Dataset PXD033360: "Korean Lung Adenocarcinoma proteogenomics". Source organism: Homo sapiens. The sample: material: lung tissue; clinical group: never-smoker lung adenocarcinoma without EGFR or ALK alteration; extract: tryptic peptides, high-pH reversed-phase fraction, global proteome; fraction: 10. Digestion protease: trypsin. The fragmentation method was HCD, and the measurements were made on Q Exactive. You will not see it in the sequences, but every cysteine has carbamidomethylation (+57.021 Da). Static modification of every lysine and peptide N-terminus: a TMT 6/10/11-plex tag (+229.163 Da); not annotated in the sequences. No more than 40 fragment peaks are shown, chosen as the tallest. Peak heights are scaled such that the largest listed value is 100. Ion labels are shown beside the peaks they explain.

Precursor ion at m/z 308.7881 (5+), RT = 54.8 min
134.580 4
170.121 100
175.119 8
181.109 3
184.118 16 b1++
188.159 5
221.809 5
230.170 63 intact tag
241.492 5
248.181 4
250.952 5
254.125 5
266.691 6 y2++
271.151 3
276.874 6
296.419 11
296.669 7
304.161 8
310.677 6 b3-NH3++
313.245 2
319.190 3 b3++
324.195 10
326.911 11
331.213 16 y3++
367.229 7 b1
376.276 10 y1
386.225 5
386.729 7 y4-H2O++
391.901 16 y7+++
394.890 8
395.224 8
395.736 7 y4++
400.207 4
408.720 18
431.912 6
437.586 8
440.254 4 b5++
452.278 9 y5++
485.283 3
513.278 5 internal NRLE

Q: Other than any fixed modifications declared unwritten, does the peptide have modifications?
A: None to report.

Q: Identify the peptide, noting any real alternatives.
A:
  HNRLEERK	0.99

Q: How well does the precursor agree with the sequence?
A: That is an error of -0.4 ppm, since the calculated m/z is 308.7882.